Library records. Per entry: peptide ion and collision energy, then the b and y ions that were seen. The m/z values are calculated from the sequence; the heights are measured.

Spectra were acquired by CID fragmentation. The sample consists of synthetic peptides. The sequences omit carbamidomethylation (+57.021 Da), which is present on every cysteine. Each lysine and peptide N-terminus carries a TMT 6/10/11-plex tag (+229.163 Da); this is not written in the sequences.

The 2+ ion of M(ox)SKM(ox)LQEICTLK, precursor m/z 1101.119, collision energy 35
BEGIN PEAKS
376.276:38 y1
377.206:4 b1
489.360:38 y2
590.407:8 y3
605.340:8 b6 2+
669.862:17 b7 2+
726.404:8 b8 2+
750.438:58 y4
806.419:8 b9 2+
821.496:33 b3
856.943:29 b10 2+
863.522:62 y5
869.504:17 y10 2+
913.020:67 y11 2+
968.531:29 b4
992.565:71 y6
1081.615:12 b5
1120.623:8 y7
1209.674:17 b6
1233.707:50 y8
1338.716:8 b7
1380.743:38 y9
1451.800:33 b8
1611.831:12 b9
1712.879:8 b10
1738.001:8 y10
1825.033:25 y11
1825.963:100 b11
END PEAKS

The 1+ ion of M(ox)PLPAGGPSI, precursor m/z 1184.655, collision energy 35
BEGIN PEAKS
377.206:6 b1
430.230:1 y5
587.342:37 b3
598.320:45 y7
684.395:1 b4
711.404:2 y8
755.432:16 b5
808.456:100 y9
812.454:14 b6
869.475:27 b7
966.528:1 b8
1053.560:14 b9
END PEAKS

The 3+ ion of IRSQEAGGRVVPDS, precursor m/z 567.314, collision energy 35
BEGIN PEAKS
318.130:19 y3
422.248:31 b5 2+
457.766:12 b6 2+
486.277:6 b7 2+
493.749:12 y10 2+
499.355:19 b2
514.788:50 b8 2+
557.778:100 y11 2+
592.839:6 b9 2+
642.373:6 b10 2+
691.907:19 b11 2+
786.410:12 y8
797.947:19 b13 2+
857.448:19 y9
END PEAKS

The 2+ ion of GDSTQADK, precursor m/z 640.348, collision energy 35
BEGIN PEAKS
287.192:4 b1
376.276:91 y1
402.219:45 b2
489.251:6 b3
491.303:9 y2
562.340:12 y3
590.298:9 b4
690.398:9 y4
718.357:6 b5
789.394:8 b6
791.446:4 y5
878.478:46 y6
904.421:100 b7
993.505:4 y7
END PEAKS

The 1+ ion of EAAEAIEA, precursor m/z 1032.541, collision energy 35
BEGIN PEAKS
332.182:2 y3
359.213:14 b1
403.219:2 y4
430.250:20 b2
501.287:27 b3
603.298:10 y6
630.330:62 b4
674.336:9 y7
701.367:100 b5
814.451:74 b6
943.493:29 b7
END PEAKS

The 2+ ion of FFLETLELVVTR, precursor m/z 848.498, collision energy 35
BEGIN PEAKS
358.719:5 y6 2+
375.235:11 y3
377.239:51 b1
474.303:9 y4
524.307:66 b2
530.306:4 y9 2+
586.848:5 y10 2+
587.388:62 y5
637.391:46 b3
660.382:11 y11 2+
716.430:22 y6
766.434:68 b4
829.514:29 y7
867.481:34 b5
930.562:66 y8
980.565:24 b6
1059.604:66 y9
1109.608:82 b7
1172.688:63 y10
1222.692:39 b8
1319.757:100 y11
1321.760:46 b9
1420.829:13 b10
1521.877:14 b11
END PEAKS